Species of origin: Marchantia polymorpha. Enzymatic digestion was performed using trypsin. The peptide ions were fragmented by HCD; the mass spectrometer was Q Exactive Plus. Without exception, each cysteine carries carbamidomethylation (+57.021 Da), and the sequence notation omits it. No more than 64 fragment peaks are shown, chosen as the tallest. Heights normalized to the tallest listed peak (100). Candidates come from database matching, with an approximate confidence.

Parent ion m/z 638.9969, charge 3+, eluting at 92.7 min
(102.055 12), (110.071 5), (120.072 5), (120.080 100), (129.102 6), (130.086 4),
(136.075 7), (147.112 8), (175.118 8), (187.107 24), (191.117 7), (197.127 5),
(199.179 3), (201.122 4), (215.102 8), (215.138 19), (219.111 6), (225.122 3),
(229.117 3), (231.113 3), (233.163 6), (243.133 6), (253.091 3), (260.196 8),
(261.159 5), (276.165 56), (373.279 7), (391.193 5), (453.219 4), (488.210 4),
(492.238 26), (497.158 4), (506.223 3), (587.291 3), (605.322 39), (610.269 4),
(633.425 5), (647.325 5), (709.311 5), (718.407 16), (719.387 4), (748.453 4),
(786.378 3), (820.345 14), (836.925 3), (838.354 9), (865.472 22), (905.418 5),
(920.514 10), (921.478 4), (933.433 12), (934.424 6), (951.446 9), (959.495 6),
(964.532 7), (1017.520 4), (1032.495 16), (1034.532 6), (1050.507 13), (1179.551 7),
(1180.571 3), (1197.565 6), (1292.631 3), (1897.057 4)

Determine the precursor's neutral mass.
1913.969 Da, i.e. (m/z − 1.00728) × 3.

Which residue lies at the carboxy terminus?
R (arginine).

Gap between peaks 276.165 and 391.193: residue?
Observed difference: 115.028. Matching residue: aspartate (D). Residue mass: 115.027.

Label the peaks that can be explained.
a(1) (102.055), imm(H) (110.071), imm(F) (120.080), y(1) (175.118), int(VD-CO) (187.107), int(DI-CO) (201.122), int(VD) (215.102), a(2) (215.138), b(2)-H2O (225.122), int(DI) (229.117), int(FL-CO) (233.163), b(2) (243.133), int(HD) (253.091), int(FL) (261.159), y(2) (276.165), y(3) (391.193), y(4) (492.238), int(DEHD) (497.158), y(5) (605.322), y(6) (718.407), b(7)-H2O (820.345), y(14)²⁺ (836.925), b(7) (838.354), y(7) (865.472), b(8)-H2O (933.433), b(8) (951.446), b(9)-H2O (1032.495), b(9) (1050.507), b(10) (1197.565)

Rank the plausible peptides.
ELVDEHDIVFLLTDTR
Probability: 0.99

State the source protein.
Ubiquitin-like modifier-activating enzyme ATG7 (AXG93_3384s1700, A0A176WHR8), residues 444 to 459.

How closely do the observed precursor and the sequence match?
The error is -2.4 ppm relative to the theoretical m/z of 638.9984.